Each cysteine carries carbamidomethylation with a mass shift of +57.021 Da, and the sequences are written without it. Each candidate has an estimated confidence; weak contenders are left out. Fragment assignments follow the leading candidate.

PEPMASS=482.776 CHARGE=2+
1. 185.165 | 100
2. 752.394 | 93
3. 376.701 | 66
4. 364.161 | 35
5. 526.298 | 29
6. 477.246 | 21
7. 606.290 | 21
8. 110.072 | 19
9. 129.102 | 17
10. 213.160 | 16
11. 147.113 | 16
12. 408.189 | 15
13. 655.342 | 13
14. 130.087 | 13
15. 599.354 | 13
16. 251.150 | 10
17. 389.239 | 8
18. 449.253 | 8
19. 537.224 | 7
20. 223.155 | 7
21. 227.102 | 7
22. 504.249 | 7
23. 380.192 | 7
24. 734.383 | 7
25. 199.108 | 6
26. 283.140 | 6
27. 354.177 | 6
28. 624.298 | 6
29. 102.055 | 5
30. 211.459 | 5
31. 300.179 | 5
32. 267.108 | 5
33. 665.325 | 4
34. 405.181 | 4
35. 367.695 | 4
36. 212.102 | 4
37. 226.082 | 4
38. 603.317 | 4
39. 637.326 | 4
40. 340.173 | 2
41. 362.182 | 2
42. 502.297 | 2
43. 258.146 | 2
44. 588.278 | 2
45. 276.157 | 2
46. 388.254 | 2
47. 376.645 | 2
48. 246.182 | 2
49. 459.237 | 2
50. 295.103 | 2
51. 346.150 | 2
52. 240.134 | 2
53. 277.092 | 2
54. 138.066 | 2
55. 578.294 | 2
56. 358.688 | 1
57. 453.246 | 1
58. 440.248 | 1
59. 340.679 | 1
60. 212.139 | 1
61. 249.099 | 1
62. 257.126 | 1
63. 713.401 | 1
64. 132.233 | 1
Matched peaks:
147.113 → y1 +K
276.157 → y2 +E
389.239 → y3 +I
526.298 → y4 +H
655.342 → y5 +E
752.394 → y6 +P
376.701 → y6^2
213.160 → b2 +LV
129.102 → y1-H2O
130.087 → y1-NH3
258.146 → y2-H2O
637.326 → y5-H2O
734.383 → y6-H2O
367.695 → y6-H2O^2
185.165 → a2
199.108 → PE-CO internal
223.155 → HI-CO internal
227.102 → PE internal
249.099 → EH-H2O internal
251.150 → HI internal
267.108 → EH internal
346.150 → PEH-H2O internal
362.182 → EHI-H2O internal
364.161 → PEH internal
380.192 → EHI internal
477.246 → PEHI internal
606.290 → PEHIE internal
102.055 → imm(E)
110.072 → imm(H)
ID: LVPEHIEK
Probability correct: 0.99
Theoretical neutral mass: 963.5389 Da | Matched intensity: 80% | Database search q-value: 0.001 | Protein: Phosphoribosylformylglycinamidine cyclo-ligase (purG, Q18CW2) | Position in protein: 111-118 | Species: Clostridioides difficile | Neutral mass: 963.537 Da | Order not fixed by the main ion series: L1-V2
Probably co-isolated: M[+15.9949]KEVVENPNAAVK/3 at m/z 482.25, with y2 246.182, y4 388.254, b3 405.181, y5 502.297, b4 504.249, y6 599.354, b5 603.317

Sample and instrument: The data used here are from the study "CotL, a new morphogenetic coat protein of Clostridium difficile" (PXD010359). The sample originates from Clostridioides difficile 630. Digestion protease: trypsin. Instrument: Q Exactive HF; fragmentation: HCD.